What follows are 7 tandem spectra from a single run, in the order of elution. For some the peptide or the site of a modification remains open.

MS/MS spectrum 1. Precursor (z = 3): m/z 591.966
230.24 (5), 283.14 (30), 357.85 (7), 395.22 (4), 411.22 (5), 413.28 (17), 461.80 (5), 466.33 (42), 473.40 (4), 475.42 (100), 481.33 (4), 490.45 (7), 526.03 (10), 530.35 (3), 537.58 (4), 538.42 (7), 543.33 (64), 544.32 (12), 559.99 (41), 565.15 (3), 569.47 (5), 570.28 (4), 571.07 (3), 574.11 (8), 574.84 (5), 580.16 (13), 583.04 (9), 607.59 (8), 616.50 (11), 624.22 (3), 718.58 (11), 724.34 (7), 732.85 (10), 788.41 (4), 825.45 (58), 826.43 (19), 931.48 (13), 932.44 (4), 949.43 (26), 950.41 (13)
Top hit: [+229.1629]-NQAPGQPGASQW[+3.9949]GSR
Estimated confidence: 35%
Fragment annotation: 413.28 [b6 2+], 461.80 [b7 2+], 466.33 [y9-H2O 2+], 475.42 [y9 2+], 481.33 [b8-H2O 2+], 490.45 [b8 2+], 526.03 [b9 2+], 530.35 [y10-H2O 2+], 543.33 [b3], 544.32 [b3 isotope], 569.47 [b10 2+], 616.50 [y12 2+], 724.34 [y6], 825.45 [b6], 826.43 [b6 isotope], 931.48 [y9-H2O], 949.43 [y9], 950.41 [y9 isotope]

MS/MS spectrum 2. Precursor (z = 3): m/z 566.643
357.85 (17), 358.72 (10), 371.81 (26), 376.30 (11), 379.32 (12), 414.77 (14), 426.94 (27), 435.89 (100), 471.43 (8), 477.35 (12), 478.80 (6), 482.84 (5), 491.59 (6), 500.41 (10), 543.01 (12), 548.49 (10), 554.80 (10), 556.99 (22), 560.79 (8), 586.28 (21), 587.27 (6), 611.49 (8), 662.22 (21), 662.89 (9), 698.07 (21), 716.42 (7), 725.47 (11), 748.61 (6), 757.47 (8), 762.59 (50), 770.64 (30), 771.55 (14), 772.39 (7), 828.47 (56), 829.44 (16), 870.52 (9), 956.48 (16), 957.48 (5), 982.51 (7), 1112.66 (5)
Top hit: [+229.1629]-GLRGEP[+15.9949]GSLPNAER
Estimated confidence: 70%
Fragment annotation: 371.81 [b5 2+], 471.43 [y13 3+ or y4-H2O], 478.80 [y9 2+], 500.41 [b8 2+], 556.99 [b9 2+], 560.79 [p-H2O 3+], 586.28 [y5], 587.27 [y5 isotope], 662.22 [b11 2+], 698.07 [b12 2+], 725.47 [b5-NH3], 762.59 [b13 2+], 956.48 [y9], 957.48 [y9 isotope], 982.51 [b8-NH3], 1112.66 [b9]

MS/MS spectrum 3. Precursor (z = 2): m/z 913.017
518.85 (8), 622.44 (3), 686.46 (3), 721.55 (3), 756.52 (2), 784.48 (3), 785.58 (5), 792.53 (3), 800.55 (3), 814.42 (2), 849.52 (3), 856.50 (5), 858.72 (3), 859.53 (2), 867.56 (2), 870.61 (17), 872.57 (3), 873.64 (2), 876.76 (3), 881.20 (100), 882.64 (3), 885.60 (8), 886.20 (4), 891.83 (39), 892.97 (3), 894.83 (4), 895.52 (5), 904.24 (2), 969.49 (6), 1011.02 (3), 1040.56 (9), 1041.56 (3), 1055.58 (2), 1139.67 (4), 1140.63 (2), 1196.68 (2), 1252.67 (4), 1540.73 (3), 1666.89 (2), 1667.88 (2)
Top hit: [+229.1629]-PM[+15.9949]VLVAGQYSTGK[+229.1629]
Estimated confidence: 70%
Other contenders: [+229.1629]-P[+15.9949]MVLVAGQYSTGK[+229.1629], probability 20%
The peaks do not settle the modification site.
Fragment annotation (first sequence): 686.46 [b4], 784.48 [y5], 785.58 [b5], 856.50 [b6], 885.60 [a7], 969.49 [y7], 1040.56 [y8], 1041.56 [b8], 1139.67 [y9], 1140.63 [y9 isotope], 1252.67 [y10]

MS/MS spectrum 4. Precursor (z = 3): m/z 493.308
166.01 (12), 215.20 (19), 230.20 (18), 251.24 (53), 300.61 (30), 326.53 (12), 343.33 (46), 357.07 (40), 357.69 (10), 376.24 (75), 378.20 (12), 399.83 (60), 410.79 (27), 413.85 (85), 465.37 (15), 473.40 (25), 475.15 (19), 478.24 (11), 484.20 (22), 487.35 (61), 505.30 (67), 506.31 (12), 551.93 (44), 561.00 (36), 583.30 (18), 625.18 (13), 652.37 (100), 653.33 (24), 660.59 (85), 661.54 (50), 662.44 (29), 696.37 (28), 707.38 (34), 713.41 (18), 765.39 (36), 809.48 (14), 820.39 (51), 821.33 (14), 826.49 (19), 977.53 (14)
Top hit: [+229.1629]-RDVILFEK[+229.1629]
Estimated confidence: 99%
Fragment annotation: 251.24 [b2 2+], 300.61 [b3 2+], 357.07 [b4 2+], 376.24 [y1], 413.85 [b5 2+], 478.24 [b6-H2O 2+], 484.20 [b2-NH3], 505.30 [y2], 506.31 [y2 isotope], 551.93 [b7 2+], 583.30 [b3-NH3], 652.37 [y3], 653.33 [y3 isotope], 696.37 [b4-NH3], 713.41 [b4], 765.39 [y4], 809.48 [b5-NH3], 826.49 [b5], 977.53 [y6]

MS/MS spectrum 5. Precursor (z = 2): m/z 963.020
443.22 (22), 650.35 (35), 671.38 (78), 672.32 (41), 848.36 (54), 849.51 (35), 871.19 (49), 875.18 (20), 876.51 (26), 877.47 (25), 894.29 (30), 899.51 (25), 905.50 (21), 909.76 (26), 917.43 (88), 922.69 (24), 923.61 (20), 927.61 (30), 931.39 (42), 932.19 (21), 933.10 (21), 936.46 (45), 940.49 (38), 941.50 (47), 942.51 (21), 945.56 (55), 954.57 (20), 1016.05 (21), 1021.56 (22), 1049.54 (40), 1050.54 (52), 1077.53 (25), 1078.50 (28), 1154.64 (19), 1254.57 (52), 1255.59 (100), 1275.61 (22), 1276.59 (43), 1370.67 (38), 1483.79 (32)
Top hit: [+229.1629]-NVLDTSW[+31.9898]PTPPPALR
Estimated confidence: 40%
Fragment annotation: 443.22 [b2], 650.35 [y6], 671.38 [b4], 672.32 [b4 isotope], 848.36 [y8], 849.51 [y8 isotope], 1077.53 [b7], 1254.57 [y11], 1275.61 [b9]

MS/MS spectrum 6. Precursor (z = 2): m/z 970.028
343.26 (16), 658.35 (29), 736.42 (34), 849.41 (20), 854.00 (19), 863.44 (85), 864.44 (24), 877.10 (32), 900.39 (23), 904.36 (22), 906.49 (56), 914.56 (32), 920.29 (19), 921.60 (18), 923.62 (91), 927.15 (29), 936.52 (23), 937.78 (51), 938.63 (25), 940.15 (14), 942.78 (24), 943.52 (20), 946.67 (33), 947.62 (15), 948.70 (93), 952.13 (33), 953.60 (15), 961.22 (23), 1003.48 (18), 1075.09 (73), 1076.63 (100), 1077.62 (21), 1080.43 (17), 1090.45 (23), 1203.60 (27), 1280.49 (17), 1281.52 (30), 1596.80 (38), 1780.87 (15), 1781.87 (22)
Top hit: [+229.1629]-IFSGNDGGLLSGSEK[+229.1629]
Estimated confidence: 70%
Fragment annotation: 343.26 [b1], 736.42 [y5], 849.41 [y6], 863.44 [b6], 864.44 [b6 isotope], 961.22 [p-H2O 2+], 1076.63 [y9], 1077.62 [y9 isotope], 1090.45 [b9], 1203.60 [b10], 1596.80 [y14]

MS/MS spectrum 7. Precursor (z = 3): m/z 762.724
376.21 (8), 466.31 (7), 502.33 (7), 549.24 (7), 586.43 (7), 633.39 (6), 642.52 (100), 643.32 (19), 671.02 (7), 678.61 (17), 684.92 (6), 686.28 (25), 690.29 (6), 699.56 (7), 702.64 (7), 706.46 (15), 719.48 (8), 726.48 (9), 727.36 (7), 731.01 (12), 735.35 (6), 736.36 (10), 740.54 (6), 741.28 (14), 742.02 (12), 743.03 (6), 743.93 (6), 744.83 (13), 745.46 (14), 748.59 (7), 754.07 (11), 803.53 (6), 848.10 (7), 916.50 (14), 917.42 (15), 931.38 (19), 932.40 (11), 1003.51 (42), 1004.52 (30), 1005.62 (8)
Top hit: [+229.1629]-SPFEIISPPASPPEM[+15.9949]TGQR
Estimated confidence: 15%
Other contenders: [+229.1629]-SPFEIISPPASPP[+15.9949]EMTGQR, probability 10%; [+229.1629]-SPFEIISPPASP[+15.9949]PEMTGQR, probability 10%
The peaks do not settle the modification site.
Fragment annotation (first sequence): 466.31 [y8 2+], 642.52 [y12 2+], 678.61 [b11 2+], 686.28 [y13 2+], 690.29 [b4], 803.53 [b5], 916.50 [b6], 931.38 [y8], 932.40 [y8 isotope], 1003.51 [b7], 1004.52 [b7 isotope]

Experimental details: Sample from Mus musculus. The study tests whether alternative complement pathway factor B (Cfb) is needed for sub-RPE deposit formation in Efemp1 R345W knock-in mice, a model with features of age-related macular degeneration. Eye proteomes from aged mice of different genotypes were compared by TMT11 multiplexed quantitative proteomics. All runs are fractions of one pooled labelled sample. Whole eyes minus lens; reduction, alkylation, ethanol-chloroform precipitation, trypsin digestion, TMT11 labelling, pooled, high-pH reversed-phase fractionation into 12 fractions, SPS-MS3 on Orbitrap Fusion Lumos. Digestion was done with trypsin. Tandem mass spectra were obtained on Orbitrap Fusion Lumos by means of CID fragmentation. MS2 resolution: low (0.5 m/z tolerance).